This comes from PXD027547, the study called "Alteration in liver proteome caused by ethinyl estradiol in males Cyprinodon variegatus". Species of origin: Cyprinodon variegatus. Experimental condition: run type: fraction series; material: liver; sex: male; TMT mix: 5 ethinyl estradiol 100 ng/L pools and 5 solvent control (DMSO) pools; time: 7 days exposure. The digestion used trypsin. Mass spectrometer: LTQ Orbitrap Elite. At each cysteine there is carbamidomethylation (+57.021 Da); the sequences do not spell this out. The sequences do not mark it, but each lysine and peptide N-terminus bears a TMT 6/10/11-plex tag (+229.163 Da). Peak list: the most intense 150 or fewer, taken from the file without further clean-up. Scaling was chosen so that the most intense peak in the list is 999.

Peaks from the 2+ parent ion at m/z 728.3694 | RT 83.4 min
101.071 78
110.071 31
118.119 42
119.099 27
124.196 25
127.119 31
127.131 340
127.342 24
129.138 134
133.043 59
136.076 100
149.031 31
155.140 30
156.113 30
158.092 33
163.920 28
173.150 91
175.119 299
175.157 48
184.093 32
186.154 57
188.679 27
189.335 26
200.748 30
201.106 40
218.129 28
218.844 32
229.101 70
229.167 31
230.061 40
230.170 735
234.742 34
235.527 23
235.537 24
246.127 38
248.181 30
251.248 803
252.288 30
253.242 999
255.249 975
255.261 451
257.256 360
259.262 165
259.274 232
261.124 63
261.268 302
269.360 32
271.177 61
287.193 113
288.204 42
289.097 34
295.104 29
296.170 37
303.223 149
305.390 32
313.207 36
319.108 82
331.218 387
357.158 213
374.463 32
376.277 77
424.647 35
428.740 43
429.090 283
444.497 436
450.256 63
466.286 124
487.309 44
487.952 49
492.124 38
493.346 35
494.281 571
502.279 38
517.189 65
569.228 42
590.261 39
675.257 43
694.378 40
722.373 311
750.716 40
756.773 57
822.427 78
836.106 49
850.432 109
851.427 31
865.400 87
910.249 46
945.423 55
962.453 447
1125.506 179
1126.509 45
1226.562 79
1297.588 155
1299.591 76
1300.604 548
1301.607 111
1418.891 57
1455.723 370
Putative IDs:
1. TYPMQCSALR (99%)
Modified residues: only the fixed ones
Monoisotopic mass: 1454.7213 Da
Error: +2.0 ppm
Share of listed intensity explained: 39%
Residues the ladder does not order: C6-A8
Fragment assignments:
230.170 cleaved tag
494.281 b2
962.453 y8
331.218 b1
1455.723 prec
127.131 reporter
722.373 b4
175.119 y1
357.158 int(PMQ)
1125.506 y9
303.223 a1
129.138 reporter
466.286 a2
850.432 b5
136.076 imm. Y
865.400 y7
319.108 int(CSA)
101.071 imm. Q
517.189 int(PMQC)
271.177 y2-NH3
133.043 imm. C(cam)
945.423 y8-NH3
1126.509 y9 M+1
675.257 int(PMQCSA)
288.204 y2
694.378 a4
158.092 y1-NH3
127.119 reporter